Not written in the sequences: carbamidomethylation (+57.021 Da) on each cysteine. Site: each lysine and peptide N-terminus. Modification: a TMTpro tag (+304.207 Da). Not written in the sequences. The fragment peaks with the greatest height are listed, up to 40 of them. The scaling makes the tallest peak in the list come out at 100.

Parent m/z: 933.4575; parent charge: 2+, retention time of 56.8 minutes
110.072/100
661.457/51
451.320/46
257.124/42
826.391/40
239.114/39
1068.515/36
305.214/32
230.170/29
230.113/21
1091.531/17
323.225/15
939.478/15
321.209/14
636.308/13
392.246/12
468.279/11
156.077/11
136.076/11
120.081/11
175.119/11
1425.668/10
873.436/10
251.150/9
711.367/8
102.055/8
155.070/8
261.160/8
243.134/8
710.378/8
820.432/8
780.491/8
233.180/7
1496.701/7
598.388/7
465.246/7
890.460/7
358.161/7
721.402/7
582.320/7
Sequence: YNEDLELEDAIHT, 99%
Mods: only the fixed ones; Chemical formula: C75[13C]7H125N17[15N]2O30; Theoretical neutral mass: 1864.9015 Da; Precursor error: -0.6 ppm; Share of listed intensity explained: 54%; Bond coverage: 9 of 12; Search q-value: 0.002; Protein: Proteasome subunit alpha type-2 (PSMA2, P25787); Organism: Homo sapiens; Order taken from the database: L7-D9, H12-T13
Ion assignments: y1-H2O 102.055, Imm-H 110.072, Imm-Y 136.076, y2-H2O 239.114, int(LE) 243.134, int(IH) 251.150, y2 257.124, tag ion 305.214, int(EDL) 358.161, b1 468.279, b2 582.320, b3 711.367, b4 826.391, b5 939.478, b6 1068.515, b9 1425.668, b10 1496.701

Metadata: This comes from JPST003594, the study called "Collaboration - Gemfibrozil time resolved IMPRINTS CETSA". The origin of the sample is Homo sapiens. Experimental condition: strain: PC3; fraction: 17. The proteins were cleaved with trypsin. Instrument: Q Exactive (fragmentation by HCD).